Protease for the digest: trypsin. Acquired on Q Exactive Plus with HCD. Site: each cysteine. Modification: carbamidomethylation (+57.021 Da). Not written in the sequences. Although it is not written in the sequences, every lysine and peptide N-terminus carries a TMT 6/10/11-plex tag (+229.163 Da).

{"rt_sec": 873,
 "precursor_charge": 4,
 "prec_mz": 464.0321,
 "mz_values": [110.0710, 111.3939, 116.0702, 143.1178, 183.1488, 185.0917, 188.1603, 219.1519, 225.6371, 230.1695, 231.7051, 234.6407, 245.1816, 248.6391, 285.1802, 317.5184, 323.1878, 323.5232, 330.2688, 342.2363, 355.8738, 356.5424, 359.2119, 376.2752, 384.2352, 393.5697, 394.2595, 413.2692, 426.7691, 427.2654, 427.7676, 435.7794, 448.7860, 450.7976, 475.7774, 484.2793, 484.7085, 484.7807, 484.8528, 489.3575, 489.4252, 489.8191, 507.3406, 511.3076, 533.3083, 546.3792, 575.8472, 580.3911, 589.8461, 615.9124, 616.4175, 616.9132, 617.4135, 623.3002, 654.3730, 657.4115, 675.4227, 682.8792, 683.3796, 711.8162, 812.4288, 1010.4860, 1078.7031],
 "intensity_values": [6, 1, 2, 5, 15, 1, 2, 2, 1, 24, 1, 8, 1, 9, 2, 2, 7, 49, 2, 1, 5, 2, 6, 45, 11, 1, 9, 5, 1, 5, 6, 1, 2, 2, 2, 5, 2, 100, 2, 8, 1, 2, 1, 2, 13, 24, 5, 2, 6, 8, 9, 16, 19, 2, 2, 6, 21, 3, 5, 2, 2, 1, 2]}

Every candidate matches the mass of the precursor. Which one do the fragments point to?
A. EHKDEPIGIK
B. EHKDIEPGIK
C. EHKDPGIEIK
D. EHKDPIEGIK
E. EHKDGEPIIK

D: EHKDPIEGIK. Compare the matched b and y ions: 12 for A, 12 for B, 12 for C, 17 for D and 10 for E.

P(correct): 0.99
Peak annotations: {"110.07": "imm(H)", "230.17": "whole tag", "245.18": "y2++", "248.64": "b2++", "285.18": "b3+++", "323.52": "b4+++", "355.87": "b5+++", "359.21": "b1", "376.28": "y1", "393.57": "b6+++", "427.27": "b3++", "427.77": "b3++ isotope", "475.78": "b4-H2O++", "484.78": "b4++", "489.36": "y2", "533.31": "b5++", "546.38": "y3", "589.85": "b6++", "654.37": "b7++", "657.41": "y4-H2O", "675.42": "y4", "682.88": "b8++", "683.38": "b8++ isotope"}